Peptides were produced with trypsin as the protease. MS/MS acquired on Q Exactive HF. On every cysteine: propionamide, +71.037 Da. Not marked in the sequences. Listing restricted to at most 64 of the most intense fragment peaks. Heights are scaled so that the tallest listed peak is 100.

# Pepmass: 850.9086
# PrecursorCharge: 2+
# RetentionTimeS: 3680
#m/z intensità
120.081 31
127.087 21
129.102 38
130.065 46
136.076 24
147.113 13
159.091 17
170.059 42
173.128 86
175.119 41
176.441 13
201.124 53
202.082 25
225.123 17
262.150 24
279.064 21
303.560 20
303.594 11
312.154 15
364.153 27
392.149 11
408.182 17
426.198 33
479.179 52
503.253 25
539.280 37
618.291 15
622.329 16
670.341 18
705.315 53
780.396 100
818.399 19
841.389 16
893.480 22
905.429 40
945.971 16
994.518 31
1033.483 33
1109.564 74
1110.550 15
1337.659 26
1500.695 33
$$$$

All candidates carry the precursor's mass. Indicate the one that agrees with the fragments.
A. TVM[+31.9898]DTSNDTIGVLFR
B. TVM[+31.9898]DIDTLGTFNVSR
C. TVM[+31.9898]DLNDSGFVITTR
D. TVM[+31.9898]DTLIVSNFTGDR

Answer: B

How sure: 90%
Interpreted peaks:
175.119	y1
262.150	y2
622.329	y5
780.396	y7
893.480	y8
1109.564	y10
1337.659	y12
1500.695	y13
201.124	b2
364.153	b3
479.179	b4
173.128	a2
279.064	M[+31.9898]D internal
392.149	M[+31.9898]DI internal
120.081	immonium F